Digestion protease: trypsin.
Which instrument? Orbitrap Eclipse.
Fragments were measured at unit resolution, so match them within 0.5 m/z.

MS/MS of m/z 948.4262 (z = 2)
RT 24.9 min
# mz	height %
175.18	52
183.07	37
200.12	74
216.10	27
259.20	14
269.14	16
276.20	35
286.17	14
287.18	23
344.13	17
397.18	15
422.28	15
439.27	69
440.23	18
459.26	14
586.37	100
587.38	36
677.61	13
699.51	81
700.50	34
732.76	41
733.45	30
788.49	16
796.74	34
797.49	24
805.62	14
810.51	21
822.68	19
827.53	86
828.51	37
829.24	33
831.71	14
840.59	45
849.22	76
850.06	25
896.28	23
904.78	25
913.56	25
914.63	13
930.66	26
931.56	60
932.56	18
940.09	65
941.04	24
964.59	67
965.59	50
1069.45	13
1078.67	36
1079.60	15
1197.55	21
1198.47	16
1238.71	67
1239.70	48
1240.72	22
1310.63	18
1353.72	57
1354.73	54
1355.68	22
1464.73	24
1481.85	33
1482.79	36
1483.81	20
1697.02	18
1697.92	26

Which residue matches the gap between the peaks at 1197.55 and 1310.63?
The residue matching the gap of 113.08 is leucine or isoleucine (L/I), residue mass 113.08.

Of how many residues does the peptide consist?
Peptide length = 15 residues.

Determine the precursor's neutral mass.
Neutral mass: 1894.838 Da; formula: (m/z − 1.00728) × 2.

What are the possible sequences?
AQSQQDC[Carbamidomethyl]NHQLFYTR 0.99

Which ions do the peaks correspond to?
175.18 is y1, 183.07 is b2-NH3, 200.12 is b2, 259.20 is a3 or y2-NH3, 269.14 is b3-H2O, 276.20 is y2, 287.18 is b3, 397.18 is b4-H2O, 422.28 is y3-NH3, 439.27 is y3, 440.23 is y3 13C, 586.37 is y4, 587.38 is y4 13C, 677.61 is y10++, 699.51 is y5, 700.50 is y5 13C, 805.62 is y12++, 810.51 is y6-NH3, 827.53 is y6, 828.51 is y6 13C, 849.22 is y13++, 964.59 is y7, 965.59 is y7 13C, 1069.45 is b9, 1078.67 is y8, 1079.60 is y8 13C, 1197.55 is b10, 1198.47 is b10 13C, 1238.71 is y9, 1239.70 is y9 13C, 1310.63 is b11, 1353.72 is y10, 1354.73 is y10 13C, 1464.73 is y11-NH3, 1481.85 is y11, 1482.79 is y11 13C, 1697.02 is y13

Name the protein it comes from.
Sortilin, putative (TGME49_290160, S8F3E1), residues 266 to 280.